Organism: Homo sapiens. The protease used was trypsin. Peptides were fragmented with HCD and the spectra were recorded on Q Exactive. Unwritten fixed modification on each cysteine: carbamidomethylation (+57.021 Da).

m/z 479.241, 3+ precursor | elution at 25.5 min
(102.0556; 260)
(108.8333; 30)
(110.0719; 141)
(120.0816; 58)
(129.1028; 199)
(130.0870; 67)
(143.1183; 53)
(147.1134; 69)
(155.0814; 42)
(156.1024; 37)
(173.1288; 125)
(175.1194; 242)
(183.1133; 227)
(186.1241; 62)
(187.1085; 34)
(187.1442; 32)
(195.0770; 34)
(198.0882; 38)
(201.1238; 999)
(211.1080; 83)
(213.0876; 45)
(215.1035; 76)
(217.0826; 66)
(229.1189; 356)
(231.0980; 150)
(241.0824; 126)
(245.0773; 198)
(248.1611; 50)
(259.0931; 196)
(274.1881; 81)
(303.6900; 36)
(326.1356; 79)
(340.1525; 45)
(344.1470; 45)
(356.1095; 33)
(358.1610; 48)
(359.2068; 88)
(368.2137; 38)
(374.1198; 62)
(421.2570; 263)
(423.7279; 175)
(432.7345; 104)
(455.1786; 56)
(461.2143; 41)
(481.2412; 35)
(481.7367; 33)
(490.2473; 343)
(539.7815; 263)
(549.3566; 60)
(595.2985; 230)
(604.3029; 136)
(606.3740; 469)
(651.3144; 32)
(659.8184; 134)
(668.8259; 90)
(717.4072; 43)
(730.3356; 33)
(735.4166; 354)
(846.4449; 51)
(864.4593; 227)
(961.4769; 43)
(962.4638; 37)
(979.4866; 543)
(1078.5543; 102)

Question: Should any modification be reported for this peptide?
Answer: Modifications to report: none.

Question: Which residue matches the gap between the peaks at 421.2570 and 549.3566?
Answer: The match is lysine (K): gap 128.0996, residue mass 128.0950.

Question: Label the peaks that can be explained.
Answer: 175.1194 = y1 +R; 274.1881 = y2 +V; 421.2570 = y3 +F; 549.3566 = y4 +K; 606.3740 = y5 +G; 303.6900 = y5(2+); 735.4166 = y6 +E; 368.2137 = y6(2+); 864.4593 = y7 +E; 432.7345 = y7(2+); 979.4866 = y8 +D; 490.2473 = y8(2+); 1078.5543 = y9 +V; 539.7815 = y9(2+); 604.3029 = y10(2+) +E; 668.8259 = y11(2+) +E; 229.1189 = b2 +VE; 358.1610 = b3 +E; 717.4072 = y6-18; 359.2068 = y6-18(2+); 846.4449 = y7-18; 423.7279 = y7-18(2+); 961.4769 = y8-18; 962.4638 = y8-17; 481.2412 = y8-18(2+); 481.7367 = y8-17(2+); 595.2985 = y10-18(2+); 659.8184 = y11-18(2+); 211.1080 = b2-18; 340.1525 = b3-18; 201.1238 = a2; 186.1241 = GK internal; 187.1085 = VD-28 internal; 215.1035 = VD internal; 217.0826 = DE-28 internal; 231.0980 = EE-28 internal; 241.0824 = EE-18 internal; 245.0773 = DE internal; 259.0931 = EE internal; 326.1356 = EVD-18 internal; 344.1470 = EVD internal; 356.1095 = DEE-18 internal; 374.1198 = DEE internal; 102.0556 = immonium E; 120.0816 = immonium F

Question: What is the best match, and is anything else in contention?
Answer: VEEVDEEGKFVR
Reliability: 99%
Could also be: none close

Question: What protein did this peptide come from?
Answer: Prelamin-A/C (LMNA, P02545), residues 442 to 453.